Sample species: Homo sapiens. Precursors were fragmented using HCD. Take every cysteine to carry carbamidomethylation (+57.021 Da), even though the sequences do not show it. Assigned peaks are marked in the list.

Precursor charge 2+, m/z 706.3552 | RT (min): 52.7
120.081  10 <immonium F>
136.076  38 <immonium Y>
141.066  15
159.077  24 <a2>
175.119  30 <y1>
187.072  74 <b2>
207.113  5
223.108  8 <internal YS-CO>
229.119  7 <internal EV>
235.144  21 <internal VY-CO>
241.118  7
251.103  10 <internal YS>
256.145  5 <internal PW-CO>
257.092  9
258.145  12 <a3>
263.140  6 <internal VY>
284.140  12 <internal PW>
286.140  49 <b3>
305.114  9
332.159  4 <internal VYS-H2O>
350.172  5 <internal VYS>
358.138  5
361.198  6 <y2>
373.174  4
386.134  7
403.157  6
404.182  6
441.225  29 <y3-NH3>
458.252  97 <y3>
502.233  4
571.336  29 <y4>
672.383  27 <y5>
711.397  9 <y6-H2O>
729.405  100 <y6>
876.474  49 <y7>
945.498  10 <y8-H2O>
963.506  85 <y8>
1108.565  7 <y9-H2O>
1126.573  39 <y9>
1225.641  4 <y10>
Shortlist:
  GEVYSFGTLPWR (99%)
Chemical formula: C67H94N16O18; Theoretical neutral mass: 1410.6932 Da; Precursor error: +1.9 ppm; Bond coverage: 10 of 11; Source protein: Alsin (ALS2, Q96Q42); Position in protein: 60-71; Order not fixed by the main ion series: G1-E2